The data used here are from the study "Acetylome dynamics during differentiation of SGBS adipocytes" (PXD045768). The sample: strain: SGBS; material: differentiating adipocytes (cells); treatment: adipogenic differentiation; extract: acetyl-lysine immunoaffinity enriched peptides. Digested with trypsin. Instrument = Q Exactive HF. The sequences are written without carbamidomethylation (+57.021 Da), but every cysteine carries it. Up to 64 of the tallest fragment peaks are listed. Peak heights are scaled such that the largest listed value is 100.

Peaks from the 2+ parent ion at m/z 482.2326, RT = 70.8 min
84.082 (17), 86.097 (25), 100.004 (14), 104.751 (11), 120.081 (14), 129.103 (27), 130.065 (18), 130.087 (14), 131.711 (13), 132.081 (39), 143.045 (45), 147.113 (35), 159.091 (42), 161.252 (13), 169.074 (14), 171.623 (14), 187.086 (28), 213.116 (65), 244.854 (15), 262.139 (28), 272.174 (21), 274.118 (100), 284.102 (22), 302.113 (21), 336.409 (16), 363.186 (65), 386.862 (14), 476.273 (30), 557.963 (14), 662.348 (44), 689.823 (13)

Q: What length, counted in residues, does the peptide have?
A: A total of 7 residues.

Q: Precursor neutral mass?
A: A neutral mass of 962.451 Da follows from (m/z − 1.00728) × 2.

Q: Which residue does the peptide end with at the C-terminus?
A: Lysine (K)

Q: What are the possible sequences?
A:
1) DWWITDK | very high, 99%

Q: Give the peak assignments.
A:
147.113	y1 +K
262.139	y2 +D
363.186	y3 +T
476.273	y4 +I
662.348	y5 +W
302.113	b2 +DW
129.103	y1-H2O
130.087	y1-NH3
284.102	b2-H2O
274.118	a2
84.082	immonium K-NH3
86.097	immonium L/I
159.091	immonium W